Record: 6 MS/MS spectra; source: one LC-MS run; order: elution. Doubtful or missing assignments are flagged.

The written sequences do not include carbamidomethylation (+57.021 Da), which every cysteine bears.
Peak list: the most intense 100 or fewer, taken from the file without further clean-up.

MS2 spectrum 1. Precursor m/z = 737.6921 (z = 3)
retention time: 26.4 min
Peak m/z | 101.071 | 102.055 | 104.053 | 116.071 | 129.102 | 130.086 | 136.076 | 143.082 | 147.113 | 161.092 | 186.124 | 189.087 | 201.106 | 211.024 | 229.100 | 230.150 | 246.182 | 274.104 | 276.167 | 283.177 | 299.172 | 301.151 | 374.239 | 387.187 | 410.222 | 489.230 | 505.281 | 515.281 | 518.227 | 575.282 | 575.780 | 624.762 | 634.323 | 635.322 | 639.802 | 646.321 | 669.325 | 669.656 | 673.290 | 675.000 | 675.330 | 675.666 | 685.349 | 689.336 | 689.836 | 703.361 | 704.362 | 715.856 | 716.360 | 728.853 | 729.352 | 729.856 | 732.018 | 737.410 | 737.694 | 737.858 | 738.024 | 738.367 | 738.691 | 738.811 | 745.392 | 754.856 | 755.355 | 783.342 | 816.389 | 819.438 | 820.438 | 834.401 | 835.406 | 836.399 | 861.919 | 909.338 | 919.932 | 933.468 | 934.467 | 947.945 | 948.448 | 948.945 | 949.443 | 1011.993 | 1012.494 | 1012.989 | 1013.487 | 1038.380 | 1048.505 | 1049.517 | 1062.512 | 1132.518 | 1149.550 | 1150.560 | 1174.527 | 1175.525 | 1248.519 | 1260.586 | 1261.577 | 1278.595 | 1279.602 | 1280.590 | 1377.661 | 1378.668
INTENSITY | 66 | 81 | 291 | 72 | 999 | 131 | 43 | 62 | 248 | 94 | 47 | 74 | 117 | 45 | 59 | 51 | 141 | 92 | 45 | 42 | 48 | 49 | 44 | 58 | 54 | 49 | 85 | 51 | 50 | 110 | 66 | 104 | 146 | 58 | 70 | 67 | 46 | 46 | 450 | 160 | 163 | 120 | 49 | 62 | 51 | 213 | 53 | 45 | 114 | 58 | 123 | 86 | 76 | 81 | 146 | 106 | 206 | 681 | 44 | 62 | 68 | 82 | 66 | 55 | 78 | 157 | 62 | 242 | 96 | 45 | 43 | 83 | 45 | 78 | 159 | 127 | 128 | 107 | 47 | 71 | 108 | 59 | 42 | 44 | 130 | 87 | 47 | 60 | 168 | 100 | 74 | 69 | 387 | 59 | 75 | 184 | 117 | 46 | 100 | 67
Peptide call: GTK(me)GDTLM(ox)VETNDGKEMQVK
Conf.: 45%
Lower-ranked matches: GTKGD(me)TLM(ox)VETNDGKEMQVK (40%); none of these (15%)
The site of the modification is ambiguous.
Labelled peaks (top candidate):
- y1, 147.11
- y2, 246.18
- y3, 374.24
- y4, 505.28
- y5, 634.32
- y7, 819.44
- y7^2, 410.22
- y8, 934.47
- y9, 1048.51
- y10, 1149.55
- y10^2, 575.28
- y11, 1278.60
- y11^2, 639.80
- y12, 1377.66
- y12^2, 689.34
- b8, 834.40
- b9, 933.47
- b10, 1062.51
- y1-18, 129.10
- y1-17, 130.09
- y6-17, 745.39
- y10-17, 1132.52
- y11-17, 1261.58
- b3-18, 283.18
- b8-18, 816.39
- b12-17, 1260.59
- p-64^3, 716.36
- p-17^3, 732.02
- p^3, 737.69
- int(GDT), 274.10
- int(DGK), 301.15
- int(GDTL), 387.19
- imm(Q), 101.07
- imm(E), 102.06
- imm(M), 104.05
- y10^2 M+1, 575.78
- y5 M+1, 635.32
- y12^2 M+1, 689.84
- p^3 M+1, 738.02
- y7 M+1, 820.44
- b8 M+1, 835.41
- y9 M+1, 1049.52
- y10 M+1, 1150.56
- y11 M+1, 1279.60
- y12 M+1, 1378.67

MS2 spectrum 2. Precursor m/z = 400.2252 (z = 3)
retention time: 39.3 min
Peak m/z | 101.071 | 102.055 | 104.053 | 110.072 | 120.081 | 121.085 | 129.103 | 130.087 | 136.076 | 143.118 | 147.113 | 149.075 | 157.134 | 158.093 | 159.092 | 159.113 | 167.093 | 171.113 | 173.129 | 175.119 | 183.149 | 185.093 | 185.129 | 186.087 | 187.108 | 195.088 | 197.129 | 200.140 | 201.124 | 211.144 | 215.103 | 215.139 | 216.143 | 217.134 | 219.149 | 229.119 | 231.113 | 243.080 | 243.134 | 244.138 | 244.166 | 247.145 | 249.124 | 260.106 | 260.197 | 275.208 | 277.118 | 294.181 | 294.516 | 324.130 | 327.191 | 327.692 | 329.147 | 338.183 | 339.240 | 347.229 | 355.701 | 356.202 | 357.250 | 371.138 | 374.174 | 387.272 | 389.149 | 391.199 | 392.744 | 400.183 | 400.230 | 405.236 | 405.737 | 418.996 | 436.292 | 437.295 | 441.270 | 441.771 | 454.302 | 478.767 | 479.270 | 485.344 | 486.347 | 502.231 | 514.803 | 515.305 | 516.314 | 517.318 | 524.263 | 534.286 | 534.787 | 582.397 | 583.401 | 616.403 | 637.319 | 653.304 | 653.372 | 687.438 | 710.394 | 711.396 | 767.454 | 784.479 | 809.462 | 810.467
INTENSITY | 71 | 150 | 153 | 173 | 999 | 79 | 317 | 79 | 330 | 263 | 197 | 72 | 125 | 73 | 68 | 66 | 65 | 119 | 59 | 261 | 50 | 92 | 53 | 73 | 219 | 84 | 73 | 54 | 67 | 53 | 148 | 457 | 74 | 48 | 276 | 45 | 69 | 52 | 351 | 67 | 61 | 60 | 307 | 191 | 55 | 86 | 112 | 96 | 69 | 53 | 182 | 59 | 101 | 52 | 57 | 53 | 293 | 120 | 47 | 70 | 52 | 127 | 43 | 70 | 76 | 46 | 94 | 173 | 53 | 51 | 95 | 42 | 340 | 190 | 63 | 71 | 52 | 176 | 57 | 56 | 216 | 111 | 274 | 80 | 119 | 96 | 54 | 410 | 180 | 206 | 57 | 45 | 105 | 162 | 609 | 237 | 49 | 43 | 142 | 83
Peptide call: LEFVGHEVLR
Conf.: 99%
Monoisotopic mass: 1197.6506 Da; Intensity explained: 41%; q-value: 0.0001; Residues the ladder does not order: L1-E2, V8-L9
Labelled peaks:
- y1, 175.12
- y3, 387.27
- y4, 516.31
- y5, 653.37
- y5^2, 327.19
- y6, 710.39
- y6^2, 355.70
- y7, 809.46
- y7^2, 405.24
- y8^2, 478.77
- b2, 243.13
- y1-17, 158.09
- y9-18^2, 534.29
- a2, 215.14
- int(GHE), 324.13
- imm(E), 102.06
- imm(H), 110.07
- imm(F), 120.08
- imm(F) M+1, 121.09
- a2 M+1, 216.14
- b2 M+1, 244.14
- y5^2 M+1, 327.69
- y6^2 M+1, 356.20
- y7^2 M+1, 405.74
- y8^2 M+1, 479.27
- y4 M+1, 517.32
- y9-18^2 M+1, 534.79
- y6 M+1, 711.40
- y7 M+1, 810.47

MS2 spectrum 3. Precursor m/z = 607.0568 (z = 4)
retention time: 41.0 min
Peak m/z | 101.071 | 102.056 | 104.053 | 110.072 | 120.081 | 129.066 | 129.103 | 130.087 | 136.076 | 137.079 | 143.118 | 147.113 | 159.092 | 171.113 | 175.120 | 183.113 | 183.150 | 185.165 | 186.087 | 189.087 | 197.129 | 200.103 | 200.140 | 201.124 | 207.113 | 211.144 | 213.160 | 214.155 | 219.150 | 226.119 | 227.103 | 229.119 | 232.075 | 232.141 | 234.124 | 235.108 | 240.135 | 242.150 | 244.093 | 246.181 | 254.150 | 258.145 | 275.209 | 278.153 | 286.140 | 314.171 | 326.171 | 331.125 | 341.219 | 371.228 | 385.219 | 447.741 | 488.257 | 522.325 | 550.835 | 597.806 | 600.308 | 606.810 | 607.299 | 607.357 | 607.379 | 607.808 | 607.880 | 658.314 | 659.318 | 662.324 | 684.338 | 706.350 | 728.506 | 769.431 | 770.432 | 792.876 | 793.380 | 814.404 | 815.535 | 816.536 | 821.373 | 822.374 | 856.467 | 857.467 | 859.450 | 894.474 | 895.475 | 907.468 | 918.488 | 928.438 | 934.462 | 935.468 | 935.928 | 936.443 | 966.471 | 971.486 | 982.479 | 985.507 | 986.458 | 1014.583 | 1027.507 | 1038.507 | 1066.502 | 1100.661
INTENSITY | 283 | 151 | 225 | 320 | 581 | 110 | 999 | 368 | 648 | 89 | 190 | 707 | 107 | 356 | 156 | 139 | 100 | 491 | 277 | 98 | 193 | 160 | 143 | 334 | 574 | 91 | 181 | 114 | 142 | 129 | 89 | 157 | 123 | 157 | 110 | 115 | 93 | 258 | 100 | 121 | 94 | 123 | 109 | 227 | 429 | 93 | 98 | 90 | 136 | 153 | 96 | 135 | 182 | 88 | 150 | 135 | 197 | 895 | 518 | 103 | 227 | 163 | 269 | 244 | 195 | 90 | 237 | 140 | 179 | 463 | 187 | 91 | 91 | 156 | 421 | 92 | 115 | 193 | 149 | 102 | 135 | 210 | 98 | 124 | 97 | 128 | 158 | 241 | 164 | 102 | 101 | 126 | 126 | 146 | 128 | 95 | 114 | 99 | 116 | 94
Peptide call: VLQLTSTEENKGDDPLYDMKK via the M+1 peak
Conf.: 80%
Lower-ranked matches: VLQLTSTEEN(deam)KGDDPLYDMKK (10%)
Either deamidation, or the instrument picked a heavier isotope.
Labelled peaks (top candidate):
- y1, 147.11
- y2, 275.21
- y5, 684.34
- y7, 894.47
- y7^2, 447.74
- b2, 213.16
- b3, 341.22
- b15^2, 814.40
- y1-18, 129.10
- y1-17, 130.09
- b19-18^2, 1066.50
- a2, 185.17
- p^4, 606.81
- int(DPL), 326.17
- imm(Q), 101.07
- imm(E), 102.06
- imm(M), 104.05
- imm(Y), 136.08
- imm(Y) M+1, 137.08
- y7 M+1, 895.48

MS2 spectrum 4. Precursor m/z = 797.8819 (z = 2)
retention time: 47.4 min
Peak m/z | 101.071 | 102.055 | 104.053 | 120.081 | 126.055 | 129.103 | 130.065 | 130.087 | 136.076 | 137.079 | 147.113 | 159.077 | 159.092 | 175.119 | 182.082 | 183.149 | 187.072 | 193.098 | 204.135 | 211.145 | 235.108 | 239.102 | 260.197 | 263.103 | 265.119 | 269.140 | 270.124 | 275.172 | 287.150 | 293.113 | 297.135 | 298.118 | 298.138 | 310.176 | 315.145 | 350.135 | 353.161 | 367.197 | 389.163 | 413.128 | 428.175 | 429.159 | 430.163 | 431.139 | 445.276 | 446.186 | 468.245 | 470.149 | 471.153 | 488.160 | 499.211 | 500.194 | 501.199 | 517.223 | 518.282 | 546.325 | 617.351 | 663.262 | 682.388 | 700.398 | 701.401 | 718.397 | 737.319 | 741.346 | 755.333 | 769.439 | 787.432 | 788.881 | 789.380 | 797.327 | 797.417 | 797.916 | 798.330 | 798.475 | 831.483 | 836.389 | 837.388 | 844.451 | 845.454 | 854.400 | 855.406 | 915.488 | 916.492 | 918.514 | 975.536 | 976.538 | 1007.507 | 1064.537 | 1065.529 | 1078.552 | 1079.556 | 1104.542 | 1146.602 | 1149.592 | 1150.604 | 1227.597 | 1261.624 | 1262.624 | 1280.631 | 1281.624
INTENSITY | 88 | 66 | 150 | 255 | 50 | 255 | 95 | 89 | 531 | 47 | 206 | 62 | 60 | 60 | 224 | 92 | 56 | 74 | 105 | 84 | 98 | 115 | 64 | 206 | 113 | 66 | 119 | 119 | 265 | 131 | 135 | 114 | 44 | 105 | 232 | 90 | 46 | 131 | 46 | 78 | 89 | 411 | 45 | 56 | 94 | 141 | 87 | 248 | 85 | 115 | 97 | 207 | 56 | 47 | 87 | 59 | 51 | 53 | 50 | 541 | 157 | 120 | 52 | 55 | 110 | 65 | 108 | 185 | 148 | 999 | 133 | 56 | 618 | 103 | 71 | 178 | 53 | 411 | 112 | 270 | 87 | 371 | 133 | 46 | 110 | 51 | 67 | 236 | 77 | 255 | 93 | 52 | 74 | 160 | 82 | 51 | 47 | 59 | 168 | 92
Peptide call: FDADGNGSITVEELK
Conf.: 99%
Monoisotopic mass: 1593.7522 Da; Intensity explained: 16%; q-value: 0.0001; Residues the ladder does not order: F1-D2, G5-N6
Labelled peaks:
- y1, 147.11
- y2, 260.20
- y4, 518.28
- y5, 617.35
- y6, 718.40
- y7, 831.48
- y8, 918.51
- y9, 975.54
- y11, 1146.60
- y12, 1261.62
- b2, 263.10
- y1-18, 129.10
- y1-17, 130.09
- a2, 235.11
- p-18^2, 788.88
- imm(E), 102.06
- imm(F), 120.08
- p-18^2 M+1, 789.38
- y9 M+1, 976.54
- y12 M+1, 1262.62

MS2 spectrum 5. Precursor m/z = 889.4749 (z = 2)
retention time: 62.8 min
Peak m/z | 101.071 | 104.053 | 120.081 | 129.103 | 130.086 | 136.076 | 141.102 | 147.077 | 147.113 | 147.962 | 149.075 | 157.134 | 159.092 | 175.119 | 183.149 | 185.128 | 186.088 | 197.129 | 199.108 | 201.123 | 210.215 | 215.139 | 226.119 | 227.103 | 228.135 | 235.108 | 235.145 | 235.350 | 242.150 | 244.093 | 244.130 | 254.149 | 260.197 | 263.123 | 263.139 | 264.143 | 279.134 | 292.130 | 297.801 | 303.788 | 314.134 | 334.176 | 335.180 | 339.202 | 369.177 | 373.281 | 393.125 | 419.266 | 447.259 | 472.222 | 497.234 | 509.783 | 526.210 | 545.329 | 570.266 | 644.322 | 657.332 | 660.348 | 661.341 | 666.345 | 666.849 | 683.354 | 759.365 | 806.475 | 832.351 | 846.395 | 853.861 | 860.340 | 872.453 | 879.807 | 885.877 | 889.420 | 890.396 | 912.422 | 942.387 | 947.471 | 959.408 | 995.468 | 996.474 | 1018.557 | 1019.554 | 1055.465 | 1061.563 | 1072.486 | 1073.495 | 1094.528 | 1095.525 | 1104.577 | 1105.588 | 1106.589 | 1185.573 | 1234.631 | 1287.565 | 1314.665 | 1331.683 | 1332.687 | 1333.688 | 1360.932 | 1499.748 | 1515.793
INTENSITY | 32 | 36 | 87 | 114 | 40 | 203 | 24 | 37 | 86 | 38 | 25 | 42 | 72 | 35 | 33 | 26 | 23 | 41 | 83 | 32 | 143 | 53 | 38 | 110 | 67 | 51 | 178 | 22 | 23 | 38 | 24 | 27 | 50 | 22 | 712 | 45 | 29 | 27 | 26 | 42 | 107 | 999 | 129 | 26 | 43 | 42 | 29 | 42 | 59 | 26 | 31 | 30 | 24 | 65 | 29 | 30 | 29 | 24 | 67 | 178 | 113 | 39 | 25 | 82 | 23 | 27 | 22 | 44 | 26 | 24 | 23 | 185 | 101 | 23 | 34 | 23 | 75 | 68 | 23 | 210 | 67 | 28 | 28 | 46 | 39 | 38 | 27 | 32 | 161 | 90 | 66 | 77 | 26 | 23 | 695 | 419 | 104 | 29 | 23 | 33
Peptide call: VYALPESPDGNYVLLK
Conf.: 99%
Monoisotopic mass: 1776.9298 Da; Intensity explained: 67%; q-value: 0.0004; Residues the ladder does not order: V1-Y2, P8-D9, G10-V13
Labelled peaks:
- y1, 147.11
- y2, 260.20
- y3, 373.28
- y7, 806.48
- y9, 1018.56
- y9^2, 509.78
- y10, 1105.59
- y11, 1234.63
- y12, 1331.68
- y12^2, 666.35
- y14, 1515.79
- b2, 263.14
- b3, 334.18
- b4, 447.26
- y1-18, 129.10
- y1-17, 130.09
- y12-17, 1314.67
- a2, 235.15
- a4, 419.27
- int(AL-28), 157.13
- int(AL), 185.13
- int(PE-28), 199.11
- int(PE), 227.10
- int(YA), 235.11
- int(PES), 314.13
- int(PESPD), 526.21
- imm(Y), 136.08
- b2 M+1, 264.14
- b3 M+1, 335.18
- y12^2 M+1, 666.85
- y9 M+1, 1019.55
- y10 M+1, 1106.59
- y12 M+1, 1332.69
- y12 M+2, 1333.69

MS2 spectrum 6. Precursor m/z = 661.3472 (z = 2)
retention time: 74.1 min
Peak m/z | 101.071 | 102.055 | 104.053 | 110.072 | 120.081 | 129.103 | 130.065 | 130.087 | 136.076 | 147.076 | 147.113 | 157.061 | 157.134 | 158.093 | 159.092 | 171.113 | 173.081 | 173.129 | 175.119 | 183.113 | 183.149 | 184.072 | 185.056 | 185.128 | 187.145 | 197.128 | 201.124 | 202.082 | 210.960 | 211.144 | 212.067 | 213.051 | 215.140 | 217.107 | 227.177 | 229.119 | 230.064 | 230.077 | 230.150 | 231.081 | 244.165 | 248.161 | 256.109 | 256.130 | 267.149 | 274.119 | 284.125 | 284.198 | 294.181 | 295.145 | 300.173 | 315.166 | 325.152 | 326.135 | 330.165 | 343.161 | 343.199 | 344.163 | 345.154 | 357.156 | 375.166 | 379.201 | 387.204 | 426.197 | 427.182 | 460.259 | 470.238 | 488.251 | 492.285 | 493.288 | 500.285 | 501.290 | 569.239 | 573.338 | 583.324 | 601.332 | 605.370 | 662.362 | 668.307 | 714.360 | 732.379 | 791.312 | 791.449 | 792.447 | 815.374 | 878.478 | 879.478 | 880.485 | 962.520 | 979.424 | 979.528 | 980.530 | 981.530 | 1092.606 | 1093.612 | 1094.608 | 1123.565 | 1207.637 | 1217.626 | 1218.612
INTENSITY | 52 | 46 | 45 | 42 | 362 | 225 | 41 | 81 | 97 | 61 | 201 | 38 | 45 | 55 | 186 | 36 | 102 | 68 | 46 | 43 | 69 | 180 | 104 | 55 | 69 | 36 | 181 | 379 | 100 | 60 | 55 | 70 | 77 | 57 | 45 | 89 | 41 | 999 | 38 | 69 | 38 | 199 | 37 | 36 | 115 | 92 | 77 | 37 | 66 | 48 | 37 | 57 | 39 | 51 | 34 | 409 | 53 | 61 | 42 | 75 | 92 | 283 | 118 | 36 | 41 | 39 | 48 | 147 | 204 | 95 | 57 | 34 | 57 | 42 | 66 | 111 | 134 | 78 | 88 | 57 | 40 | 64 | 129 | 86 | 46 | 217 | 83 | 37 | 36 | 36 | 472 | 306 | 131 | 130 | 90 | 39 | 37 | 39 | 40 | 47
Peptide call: NDITSWLLMTK
Conf.: 99%
Monoisotopic mass: 1320.6748 Da; Intensity explained: 69%; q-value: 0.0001; Residues the ladder does not order: none
Labelled peaks:
- y1, 147.11
- y2, 248.16
- y3, 379.20
- y4, 492.29
- y5, 605.37
- y6, 791.45
- y7, 878.48
- y8, 979.53
- y9, 1092.61
- y10, 1207.64
- b2, 230.08
- b3, 343.16
- y1-18, 129.10
- y1-17, 130.09
- y2-18, 230.15
- y5-18^2, 294.18
- b2-18, 212.07
- b2-17, 213.05
- b3-18, 325.15
- b3-17, 326.14
- b4-18, 426.20
- b4-17, 427.18
- a2, 202.08
- a3, 315.17
- int(IT-28), 187.15
- int(IT-18), 197.13
- int(DI-28), 201.12
- int(IT), 215.14
- int(LL), 227.18
- int(DI), 229.12
- int(SW-18), 256.11
- int(SW), 274.12
- int(WL), 300.17
- int(DIT), 330.17
- int(TSW-18), 357.16
- int(TSW), 375.17
- int(SWL), 387.20
- int(ITSW), 488.25
- int(SWLL), 500.29
- imm(M), 104.05
- imm(W), 159.09
- b2 M+1, 231.08
- b3 M+1, 344.16
- y4 M+1, 493.29
- int(SWLL) M+1, 501.29
- y6 M+1, 792.45
- y7 M+1, 879.48
- y7 M+2, 880.49
- y8 M+1, 980.53
- y8 M+2, 981.53
- y9 M+1, 1093.61
- y9 M+2, 1094.61

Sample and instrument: The sample originates from Actinia fragacea. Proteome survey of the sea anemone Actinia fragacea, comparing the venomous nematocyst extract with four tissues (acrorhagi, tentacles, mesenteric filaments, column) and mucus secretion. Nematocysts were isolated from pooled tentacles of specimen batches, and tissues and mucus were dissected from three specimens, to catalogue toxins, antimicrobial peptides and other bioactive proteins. Conditions of this sample: extract: SDT buffer protein extract, trypsin digest. The digesting enzyme was trypsin. Acquisition: HCD on Q Exactive HF.